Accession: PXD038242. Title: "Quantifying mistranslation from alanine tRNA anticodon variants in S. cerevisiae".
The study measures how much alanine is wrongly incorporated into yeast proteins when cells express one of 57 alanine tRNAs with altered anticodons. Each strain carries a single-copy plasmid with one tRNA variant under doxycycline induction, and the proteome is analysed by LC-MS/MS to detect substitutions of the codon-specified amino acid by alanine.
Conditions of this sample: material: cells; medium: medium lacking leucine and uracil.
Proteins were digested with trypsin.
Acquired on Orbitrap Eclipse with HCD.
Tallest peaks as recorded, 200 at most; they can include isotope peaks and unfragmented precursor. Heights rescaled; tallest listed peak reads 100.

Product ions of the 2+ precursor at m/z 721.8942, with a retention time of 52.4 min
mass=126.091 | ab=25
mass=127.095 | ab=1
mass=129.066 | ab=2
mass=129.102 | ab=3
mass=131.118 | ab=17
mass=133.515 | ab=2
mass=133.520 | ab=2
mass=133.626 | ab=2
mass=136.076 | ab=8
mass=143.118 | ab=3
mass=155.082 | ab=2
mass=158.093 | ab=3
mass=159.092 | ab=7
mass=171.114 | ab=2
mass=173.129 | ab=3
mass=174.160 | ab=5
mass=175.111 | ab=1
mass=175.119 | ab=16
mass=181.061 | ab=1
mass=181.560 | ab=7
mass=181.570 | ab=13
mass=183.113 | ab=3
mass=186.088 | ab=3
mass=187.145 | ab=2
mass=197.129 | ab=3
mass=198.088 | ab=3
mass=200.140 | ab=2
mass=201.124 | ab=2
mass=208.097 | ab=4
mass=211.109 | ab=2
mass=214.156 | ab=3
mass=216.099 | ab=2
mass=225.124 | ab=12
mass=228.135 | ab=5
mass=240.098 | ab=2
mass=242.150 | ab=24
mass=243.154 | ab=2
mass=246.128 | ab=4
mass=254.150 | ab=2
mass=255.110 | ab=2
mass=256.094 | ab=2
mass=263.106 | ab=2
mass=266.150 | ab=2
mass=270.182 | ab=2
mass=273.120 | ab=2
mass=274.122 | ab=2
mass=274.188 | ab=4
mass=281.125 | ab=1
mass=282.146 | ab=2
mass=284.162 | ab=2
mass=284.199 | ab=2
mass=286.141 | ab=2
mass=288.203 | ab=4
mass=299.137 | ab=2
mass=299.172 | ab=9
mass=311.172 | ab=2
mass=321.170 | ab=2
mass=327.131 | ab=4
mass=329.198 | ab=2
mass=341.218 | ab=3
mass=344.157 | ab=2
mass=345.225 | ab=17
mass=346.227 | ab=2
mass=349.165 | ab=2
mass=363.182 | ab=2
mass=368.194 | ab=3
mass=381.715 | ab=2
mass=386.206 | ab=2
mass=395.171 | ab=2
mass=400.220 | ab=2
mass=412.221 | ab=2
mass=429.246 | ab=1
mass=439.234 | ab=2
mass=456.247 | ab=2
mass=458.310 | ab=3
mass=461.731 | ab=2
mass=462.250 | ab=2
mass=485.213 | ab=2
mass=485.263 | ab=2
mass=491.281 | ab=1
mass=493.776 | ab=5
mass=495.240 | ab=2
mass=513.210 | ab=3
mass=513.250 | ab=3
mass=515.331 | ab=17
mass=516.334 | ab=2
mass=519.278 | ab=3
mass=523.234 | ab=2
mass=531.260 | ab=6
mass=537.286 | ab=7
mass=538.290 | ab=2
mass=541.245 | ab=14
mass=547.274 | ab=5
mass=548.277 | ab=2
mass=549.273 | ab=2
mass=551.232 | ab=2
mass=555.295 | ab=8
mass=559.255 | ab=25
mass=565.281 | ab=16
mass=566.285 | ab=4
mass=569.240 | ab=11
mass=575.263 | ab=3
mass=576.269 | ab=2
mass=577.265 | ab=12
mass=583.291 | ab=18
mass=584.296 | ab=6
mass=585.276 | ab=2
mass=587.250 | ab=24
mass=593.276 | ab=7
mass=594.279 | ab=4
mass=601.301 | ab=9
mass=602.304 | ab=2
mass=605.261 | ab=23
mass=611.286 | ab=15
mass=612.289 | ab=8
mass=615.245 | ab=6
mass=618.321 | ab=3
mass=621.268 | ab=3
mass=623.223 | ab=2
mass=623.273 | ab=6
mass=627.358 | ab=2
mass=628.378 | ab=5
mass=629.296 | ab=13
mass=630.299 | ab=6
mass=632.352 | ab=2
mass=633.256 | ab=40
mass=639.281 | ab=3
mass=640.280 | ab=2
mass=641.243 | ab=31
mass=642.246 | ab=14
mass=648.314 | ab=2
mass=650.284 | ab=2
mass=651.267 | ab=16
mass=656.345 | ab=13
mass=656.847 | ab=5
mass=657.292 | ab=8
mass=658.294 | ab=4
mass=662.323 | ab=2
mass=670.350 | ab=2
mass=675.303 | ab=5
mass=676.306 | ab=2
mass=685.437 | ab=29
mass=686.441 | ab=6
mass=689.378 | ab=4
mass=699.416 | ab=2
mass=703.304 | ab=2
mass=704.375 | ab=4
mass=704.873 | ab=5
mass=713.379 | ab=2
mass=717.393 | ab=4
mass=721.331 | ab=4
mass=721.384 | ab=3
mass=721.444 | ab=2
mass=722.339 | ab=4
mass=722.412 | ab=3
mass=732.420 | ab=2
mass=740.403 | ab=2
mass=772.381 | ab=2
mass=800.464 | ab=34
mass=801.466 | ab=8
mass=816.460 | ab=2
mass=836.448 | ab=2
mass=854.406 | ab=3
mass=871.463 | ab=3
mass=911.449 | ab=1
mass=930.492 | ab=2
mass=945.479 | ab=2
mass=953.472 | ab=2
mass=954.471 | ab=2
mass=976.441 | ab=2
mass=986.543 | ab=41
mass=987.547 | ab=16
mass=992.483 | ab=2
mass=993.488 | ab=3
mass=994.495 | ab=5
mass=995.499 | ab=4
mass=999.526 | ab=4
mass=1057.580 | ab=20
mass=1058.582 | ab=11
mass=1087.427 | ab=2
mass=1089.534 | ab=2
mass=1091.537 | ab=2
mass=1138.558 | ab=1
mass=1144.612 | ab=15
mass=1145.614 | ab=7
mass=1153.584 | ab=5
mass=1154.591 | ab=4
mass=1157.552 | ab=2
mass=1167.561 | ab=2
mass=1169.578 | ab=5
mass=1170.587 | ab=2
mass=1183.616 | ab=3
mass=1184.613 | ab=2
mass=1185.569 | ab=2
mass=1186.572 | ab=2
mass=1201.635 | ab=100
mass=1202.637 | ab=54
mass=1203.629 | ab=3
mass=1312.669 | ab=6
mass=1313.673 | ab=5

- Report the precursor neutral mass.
  The expression (m/z − 1.00728) × 2 evaluates to 1441.774 Da.

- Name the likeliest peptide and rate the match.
  1. LQGSAWDK[Acetyl]GIAVR: confident

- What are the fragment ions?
  175.119 (y1); 274.188 (y2); 345.225 (y3); 458.310 (y4); 515.331 (y5); 685.437 (y6); 800.464 (y7); 986.543 (y8); 493.776 (y8++); 1057.580 (y9); 1144.612 (y10); 1201.635 (y11); 242.150 (b2); 299.172 (b3); 386.206 (b4); 158.093 (y1-NH3); 485.263 (y8-NH3++); 1183.616 (y11-H2O); 1312.669 (y12-NH3); 656.345 (y12-H2O++); 225.124 (b2-NH3); 282.146 (b3-NH3); 368.194 (b4-H2O); 439.234 (b5-H2O); 214.156 (a2); 713.379 (prec-NH3++); 171.114 (internal GI); 186.088 (internal QG); 198.088 (internal GSA-H2O); 200.140 (internal K[Acetyl]G-CO); 216.099 (internal GSA); 228.135 (internal K[Acetyl]G); 255.110 (internal QGS-H2O); 273.120 (internal QGS); 284.199 (internal IAV); 286.141 (internal DK[Acetyl]); 341.218 (internal K[Acetyl]GI); 344.157 (internal QGSA); 456.247 (internal DK[Acetyl]GI); 126.091 (imm. K(ac)-NH3); 143.118 (imm. K(ac)); 159.092 (imm. W); 127.095 (imm. K(ac)-NH3 isotope); 243.154 (b2 isotope); 346.227 (y3 isotope); 516.334 (y5 isotope); 656.847 (y12-H2O++ isotope); 686.441 (y6 isotope); 801.466 (y7 isotope); 987.547 (y8 isotope); 1058.582 (y9 isotope); 1145.614 (y10 isotope); 1184.613 (y11-H2O isotope); 1202.637 (y11 isotope); 1313.673 (y12-NH3 isotope)